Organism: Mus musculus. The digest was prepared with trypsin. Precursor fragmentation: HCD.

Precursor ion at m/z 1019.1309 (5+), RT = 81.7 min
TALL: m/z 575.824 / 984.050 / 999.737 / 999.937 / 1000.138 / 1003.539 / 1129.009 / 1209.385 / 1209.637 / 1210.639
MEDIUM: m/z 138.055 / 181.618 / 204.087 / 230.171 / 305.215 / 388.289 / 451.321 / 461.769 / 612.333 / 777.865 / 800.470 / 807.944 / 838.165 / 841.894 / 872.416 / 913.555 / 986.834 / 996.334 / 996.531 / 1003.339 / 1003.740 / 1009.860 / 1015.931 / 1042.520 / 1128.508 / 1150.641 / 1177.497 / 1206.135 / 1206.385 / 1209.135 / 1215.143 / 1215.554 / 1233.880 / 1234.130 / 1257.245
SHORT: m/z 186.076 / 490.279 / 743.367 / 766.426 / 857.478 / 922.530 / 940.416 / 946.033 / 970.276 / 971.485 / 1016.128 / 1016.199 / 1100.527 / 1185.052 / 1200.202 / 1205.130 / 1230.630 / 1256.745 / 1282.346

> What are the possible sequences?
(tmtpro)-GSYMEVEDNRS(ph)QVETEDLILK(tmtpro)PGVVHVIDIDRGEEK(tmtpro)
Est. probability: 99%
Alternatives: nothing close

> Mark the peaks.
mz,ion
305.215,whole tag
451.321,y1
461.769,y5++
490.279,int PGVVH
575.824,y7++
612.333,b3
743.367,b4
766.426,y4
777.865,b11-H3PO4++
800.470,y16+++
807.944,y11++
838.165,y17+++
841.894,b12-H3PO4++
857.478,y12++
872.416,b5
913.555,y19+++
922.530,y5
940.416,b13++
971.485,b6
984.050,y15++
1042.520,b21+++
1100.527,b7
1128.508,b17-H3PO4++
1129.009,b17-H3PO4++ isotope
1150.641,y7
1177.497,b17++
1185.052,b18-H3PO4++
1200.202,y16++
1215.554,b8
1256.745,y17++
1257.245,y17++ isotope

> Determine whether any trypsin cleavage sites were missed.
Cleavage did not occur after R10 and R32; the total is 2.

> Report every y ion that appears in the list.
y1, y4, y5, y7, y11, y12, y15, y16, y17 and y19.

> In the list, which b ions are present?
b3, b4, b5, b6, b7, b8, b13, b17 and b21.

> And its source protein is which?
Aquaporin-4 (Aqp4, P55088), residues 275 to 310.